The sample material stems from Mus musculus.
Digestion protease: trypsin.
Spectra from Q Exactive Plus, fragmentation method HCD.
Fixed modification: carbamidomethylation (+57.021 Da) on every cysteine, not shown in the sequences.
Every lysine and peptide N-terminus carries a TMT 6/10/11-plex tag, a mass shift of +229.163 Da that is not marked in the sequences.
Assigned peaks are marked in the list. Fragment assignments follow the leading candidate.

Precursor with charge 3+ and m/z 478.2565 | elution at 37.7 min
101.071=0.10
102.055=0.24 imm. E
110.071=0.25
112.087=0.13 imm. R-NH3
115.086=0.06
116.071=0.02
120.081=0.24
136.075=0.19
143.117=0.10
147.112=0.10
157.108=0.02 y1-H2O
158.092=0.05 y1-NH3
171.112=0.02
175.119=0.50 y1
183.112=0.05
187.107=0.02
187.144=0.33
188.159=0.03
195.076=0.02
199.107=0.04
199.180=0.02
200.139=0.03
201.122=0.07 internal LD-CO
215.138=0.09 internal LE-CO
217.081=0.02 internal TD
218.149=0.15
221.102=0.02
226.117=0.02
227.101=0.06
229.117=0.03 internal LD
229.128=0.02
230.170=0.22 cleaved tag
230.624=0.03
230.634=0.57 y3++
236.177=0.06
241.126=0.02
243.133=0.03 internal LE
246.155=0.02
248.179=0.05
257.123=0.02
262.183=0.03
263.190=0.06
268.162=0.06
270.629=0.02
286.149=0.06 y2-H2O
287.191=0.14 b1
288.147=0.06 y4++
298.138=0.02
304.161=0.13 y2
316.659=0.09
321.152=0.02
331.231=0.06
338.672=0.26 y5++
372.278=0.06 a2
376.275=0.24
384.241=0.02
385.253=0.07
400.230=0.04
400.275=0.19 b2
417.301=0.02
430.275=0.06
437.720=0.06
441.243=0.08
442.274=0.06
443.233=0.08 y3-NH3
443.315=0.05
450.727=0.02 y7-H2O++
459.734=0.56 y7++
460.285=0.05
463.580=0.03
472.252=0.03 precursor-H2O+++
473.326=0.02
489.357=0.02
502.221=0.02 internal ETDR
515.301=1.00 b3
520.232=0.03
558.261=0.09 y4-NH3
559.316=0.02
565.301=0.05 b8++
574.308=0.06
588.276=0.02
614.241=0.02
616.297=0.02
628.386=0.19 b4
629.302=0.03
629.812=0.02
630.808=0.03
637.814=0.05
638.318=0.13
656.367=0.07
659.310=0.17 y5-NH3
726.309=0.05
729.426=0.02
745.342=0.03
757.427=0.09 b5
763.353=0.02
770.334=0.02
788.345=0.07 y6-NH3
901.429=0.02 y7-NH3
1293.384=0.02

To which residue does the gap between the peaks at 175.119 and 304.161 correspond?
The separation is 129.042, consistent with glutamate (E) at residue mass 129.043.

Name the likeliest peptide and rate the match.
GLDLETDRER
Estimated confidence: 99%
Also possible: none